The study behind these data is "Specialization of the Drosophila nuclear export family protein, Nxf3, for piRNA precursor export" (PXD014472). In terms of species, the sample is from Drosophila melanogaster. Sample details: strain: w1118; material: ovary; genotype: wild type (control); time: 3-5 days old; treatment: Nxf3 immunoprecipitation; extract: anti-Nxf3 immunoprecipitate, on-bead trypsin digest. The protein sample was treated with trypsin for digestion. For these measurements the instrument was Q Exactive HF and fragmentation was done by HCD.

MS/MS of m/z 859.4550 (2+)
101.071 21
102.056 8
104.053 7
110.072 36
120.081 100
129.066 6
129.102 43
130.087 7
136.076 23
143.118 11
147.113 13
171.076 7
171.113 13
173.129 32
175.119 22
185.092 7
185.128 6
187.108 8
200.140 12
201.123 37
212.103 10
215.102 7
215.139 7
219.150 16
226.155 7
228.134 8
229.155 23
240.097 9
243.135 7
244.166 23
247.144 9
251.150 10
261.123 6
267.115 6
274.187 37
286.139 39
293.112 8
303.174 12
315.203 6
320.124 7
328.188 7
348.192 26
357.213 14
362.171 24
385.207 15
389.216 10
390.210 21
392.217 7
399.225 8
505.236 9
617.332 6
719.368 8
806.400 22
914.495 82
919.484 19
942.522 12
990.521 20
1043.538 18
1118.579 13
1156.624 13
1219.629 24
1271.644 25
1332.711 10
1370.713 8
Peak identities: 175.119 = y1 +R, 274.187 = y2 +V, 389.216 = y3 +D, 617.332 = y5 +ID, 914.495 = y8 +PTV, 1043.538 = y9 +E, 1156.624 = y10 +L, 1271.644 = y11 +D, 1370.713 = y12 +V, 201.123 = b2 +SI, 348.192 = b3 +F, 173.129 = a2, 328.188 = internal-VDL, 362.171 = internal-FVD, 102.056 = immonium E, 120.081 = immonium F
Call: SIFVDLEPTVIDDVR
Confidence: very high, 98%
PTMs: none
Precursor error: +1.2 ppm
Backbone bonds with an ion: 10 of 14
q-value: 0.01
Residues the ladder does not order: S1-I2, P8-V10, I11-D12